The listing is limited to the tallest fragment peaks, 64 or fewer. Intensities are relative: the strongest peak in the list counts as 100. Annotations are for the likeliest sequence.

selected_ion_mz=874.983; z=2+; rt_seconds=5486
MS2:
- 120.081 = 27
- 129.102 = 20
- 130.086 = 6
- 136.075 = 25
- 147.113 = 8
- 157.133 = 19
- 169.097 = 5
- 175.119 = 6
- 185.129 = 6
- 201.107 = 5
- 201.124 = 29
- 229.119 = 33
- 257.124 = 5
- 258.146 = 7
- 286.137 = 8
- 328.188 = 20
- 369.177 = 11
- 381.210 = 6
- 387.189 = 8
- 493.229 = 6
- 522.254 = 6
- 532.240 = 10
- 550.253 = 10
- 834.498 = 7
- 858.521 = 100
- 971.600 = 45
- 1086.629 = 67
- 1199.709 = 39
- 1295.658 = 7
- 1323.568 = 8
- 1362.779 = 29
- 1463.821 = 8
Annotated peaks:
y1 147.113
y7 858.521
y8 971.600
y9 1086.629
y10 1199.709
y11 1362.779
y12 1463.821
b3 286.137
b4 387.189
b5 550.253
y1-18 129.102
y1-17 130.086
b4-18 369.177
b5-18 532.240
a3 258.146
a5 522.254
internal ID-28 201.124
internal ID 229.119
internal TYID 493.229
imm(F) 120.081
imm(Y) 136.075
Sequences that fit:
1. N[Deamidated]GITYIDLPITFRPK [95%]
PTMs: deamidation on N1
Formula: C82H129N19O23
Matched intensity: 84%
Residues the ladder does not order: N1-I3, P9-P14

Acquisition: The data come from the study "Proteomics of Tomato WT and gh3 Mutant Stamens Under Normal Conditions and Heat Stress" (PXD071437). organism=Solanum lycopersicum. Protein digestion was performed with trypsin. Note that the instrument was Q Exactive.